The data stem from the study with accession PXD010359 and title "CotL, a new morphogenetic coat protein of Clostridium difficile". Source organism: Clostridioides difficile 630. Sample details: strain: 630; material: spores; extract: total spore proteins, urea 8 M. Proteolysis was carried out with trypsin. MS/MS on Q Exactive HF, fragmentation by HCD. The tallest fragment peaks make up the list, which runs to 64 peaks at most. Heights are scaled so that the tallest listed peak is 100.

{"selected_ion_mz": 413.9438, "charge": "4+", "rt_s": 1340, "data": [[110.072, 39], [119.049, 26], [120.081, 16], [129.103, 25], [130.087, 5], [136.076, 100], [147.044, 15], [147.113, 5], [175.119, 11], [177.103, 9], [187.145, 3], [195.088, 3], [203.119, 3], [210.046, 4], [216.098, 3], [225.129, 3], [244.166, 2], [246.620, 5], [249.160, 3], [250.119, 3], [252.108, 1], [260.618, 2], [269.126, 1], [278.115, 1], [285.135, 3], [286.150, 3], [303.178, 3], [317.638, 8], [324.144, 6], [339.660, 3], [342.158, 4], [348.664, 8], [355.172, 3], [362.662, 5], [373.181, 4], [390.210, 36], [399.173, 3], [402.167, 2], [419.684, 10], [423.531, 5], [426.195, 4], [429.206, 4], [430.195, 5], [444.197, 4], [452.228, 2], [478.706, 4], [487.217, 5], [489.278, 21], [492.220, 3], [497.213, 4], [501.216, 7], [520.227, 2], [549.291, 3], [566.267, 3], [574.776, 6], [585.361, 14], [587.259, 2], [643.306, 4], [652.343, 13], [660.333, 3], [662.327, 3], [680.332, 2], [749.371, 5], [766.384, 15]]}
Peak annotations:
- y1 +R, 175.119
- y2 +Q, 303.178
- y3 +S, 390.210
- y4 +V, 489.278
- y5 +Y, 652.343
- y6 +N, 766.384
- y7(2+) +H, 452.228
- y10(2+) +GTS, 574.776
- y11(2+) +H, 643.306
- y11(3+), 429.206
- b8(2+), 444.197
- b9(2+) +N, 501.216
- y2-17, 286.150
- y3-17, 373.181
- y10-17(2+), 566.267
- int HG, 195.088
- int SQ, 216.098
- int NY-28, 250.119
- int HN, 252.108
- int NY, 278.115
- int FH, 285.135
- int GFH, 342.158
- imm(H), 110.072
- imm(F), 120.081
- imm(Y), 136.076
Candidate: YGFHGTSHNYVSQR
Match probability: 99%
Modifications: none
Elemental formula: C73H101N23O22
From protein: Acetate kinase (ackA, Q18B36)
Protein positions: 178-191
Protein's organism: Clostridioides difficile
Observed mass: 1651.746 Da
Residues whose order the peaks leave open: Y1-F3, G5-S7